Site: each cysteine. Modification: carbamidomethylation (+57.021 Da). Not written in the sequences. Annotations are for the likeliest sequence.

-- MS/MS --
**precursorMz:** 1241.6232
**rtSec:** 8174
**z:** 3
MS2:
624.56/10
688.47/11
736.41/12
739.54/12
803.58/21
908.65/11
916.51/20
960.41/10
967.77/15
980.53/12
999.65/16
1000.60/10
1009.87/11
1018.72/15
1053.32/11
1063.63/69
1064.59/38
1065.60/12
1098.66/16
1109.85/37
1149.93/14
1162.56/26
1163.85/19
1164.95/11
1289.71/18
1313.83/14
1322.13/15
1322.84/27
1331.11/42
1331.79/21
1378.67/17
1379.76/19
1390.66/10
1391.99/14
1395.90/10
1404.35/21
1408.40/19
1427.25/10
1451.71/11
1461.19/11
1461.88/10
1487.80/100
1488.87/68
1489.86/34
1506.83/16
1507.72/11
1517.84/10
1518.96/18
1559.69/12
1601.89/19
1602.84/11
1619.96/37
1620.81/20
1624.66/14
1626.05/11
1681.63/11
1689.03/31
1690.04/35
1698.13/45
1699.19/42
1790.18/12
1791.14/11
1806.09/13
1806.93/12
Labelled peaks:
  688.47 y6
  803.58 y7 +D
  916.51 y8 +L
  1063.63 y9 +F
  1162.56 y10 +V
  1390.66 y12 +DL
  1487.80 y13 +P
  1601.89 y14 +N
  1689.03 y15 +S
  1790.18 y16 +T
  1322.84 y23 2+
  1379.76 y24 2+ +N
  1408.40 y25 2+ +G
  736.41 b7
  908.65 b9 +GD
  1378.67 b14
  1506.83 b15 +Q
  1619.96 b16 +L
  1806.09 b17 +W
  967.77 b18 2+ +Q
  1331.11 b25 2+
  1404.35 b26 2+ +F
  1461.19 b27 2+ +L
  1624.66 b30 2+ +DVL
  1698.13 b31 2+ +M[Oxidation]
  1313.83 y23-H2O 2+
  1451.71 b27-H2O 2+
  1064.59 y9 iso1
  1488.87 y13 iso1
  1507.72 b15 iso1
  1602.84 y14 iso1
  1620.81 b16 iso1
  1791.14 y16 iso1
  1806.93 b17 iso1
Best candidate: GHEVLEAGDGNEGLQLWQTSNPDLVFLDVLM[Oxidation]PGR - 0.90
Modified residues: oxidation on M31 | Theoretical neutral mass: 3721.8046 Da | Share of listed intensity explained: 63% | Backbone bonds with an ion: 20 of 33 | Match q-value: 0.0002 | From protein: Putative response regulator (Bd0621, Q6MQ62) | Residues: 24-57 | Precursor neutral mass: 3721.848 Da

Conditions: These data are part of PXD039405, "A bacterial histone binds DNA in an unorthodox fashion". Sample details: organism: Bdellovibrio bacteriovorus; material: cells; extract: sucrose gradient top fraction (soluble cytosolic proteins); method: LTQ Orbitrap Velos, CID, 120 min stepped gradient. Peptides were generated by digestion with trypsin. Spectra were acquired by CID fragmentation. Fragment masses are of low resolution, good to about 0.5 m/z.